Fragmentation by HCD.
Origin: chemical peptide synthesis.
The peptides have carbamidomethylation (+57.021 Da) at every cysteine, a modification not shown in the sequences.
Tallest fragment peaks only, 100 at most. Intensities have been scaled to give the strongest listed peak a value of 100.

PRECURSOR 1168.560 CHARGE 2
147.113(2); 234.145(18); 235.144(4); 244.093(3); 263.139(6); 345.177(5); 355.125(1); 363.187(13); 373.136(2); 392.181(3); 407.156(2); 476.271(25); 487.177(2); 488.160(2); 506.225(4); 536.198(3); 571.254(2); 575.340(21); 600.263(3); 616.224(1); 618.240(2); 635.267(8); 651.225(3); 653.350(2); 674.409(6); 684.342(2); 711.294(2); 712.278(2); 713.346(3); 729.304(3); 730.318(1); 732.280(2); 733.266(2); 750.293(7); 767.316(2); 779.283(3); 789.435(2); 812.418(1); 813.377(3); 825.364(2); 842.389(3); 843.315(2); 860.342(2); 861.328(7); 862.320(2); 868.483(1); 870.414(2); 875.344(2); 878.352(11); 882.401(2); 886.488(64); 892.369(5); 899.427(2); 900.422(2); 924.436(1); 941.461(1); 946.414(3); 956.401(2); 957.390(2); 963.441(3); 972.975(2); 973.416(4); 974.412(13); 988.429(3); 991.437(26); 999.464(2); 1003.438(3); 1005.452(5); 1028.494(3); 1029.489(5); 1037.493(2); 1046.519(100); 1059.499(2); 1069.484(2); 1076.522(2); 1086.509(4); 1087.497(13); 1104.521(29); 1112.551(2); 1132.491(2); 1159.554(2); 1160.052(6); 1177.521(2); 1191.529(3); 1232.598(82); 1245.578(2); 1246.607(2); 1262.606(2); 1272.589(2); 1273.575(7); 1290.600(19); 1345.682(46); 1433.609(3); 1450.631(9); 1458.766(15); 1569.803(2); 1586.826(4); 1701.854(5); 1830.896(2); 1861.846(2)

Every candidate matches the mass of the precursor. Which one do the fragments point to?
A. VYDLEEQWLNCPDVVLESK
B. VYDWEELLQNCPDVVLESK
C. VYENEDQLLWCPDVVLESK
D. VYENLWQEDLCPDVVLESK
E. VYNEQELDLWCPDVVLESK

C
Matched b and y ion counts: 13 for A, 13 for B, 27 for C, 18 for D and 19 for E.

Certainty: 99%
Interpreted peaks:
147.113  y1
234.145  y2
363.187  y3
476.271  y4
575.340  y5
674.409  y6
789.435  y7
886.488  y8
1046.519  y9
1232.598  y10
1345.682  y11
1458.766  y12
1586.826  y13
1701.854  y14
1830.896  y15
972.975  y16²⁺
1037.493  y17²⁺
263.139  b2
392.181  b3
506.225  b4
635.267  b5
750.293  b6
878.352  b7
991.437  b8
1104.521  b9
1290.600  b10
1450.631  b11
345.177  y3-H2O
868.483  y8-H2O
1029.489  y9-NH3
1569.803  y13-NH3
618.240  b5-NH3
732.280  b6-H2O
733.266  b6-NH3
860.342  b7-H2O
861.328  b7-NH3
974.412  b8-NH3
1086.509  b9-H2O
1087.497  b9-NH3
1272.589  b10-H2O
1273.575  b10-NH3
1433.609  b11-NH3
235.144  a2
963.441  a8
1076.522  a9
1262.606  a10
1159.554  p-H2O²⁺
1160.052  p-NH3²⁺
244.093  EN internal
355.125  ENE-H2O internal
373.136  ENE internal
407.156  YEN internal
487.177  NEDQ internal
488.160  ENED internal
536.198  YENE internal
653.350  PDVVLE internal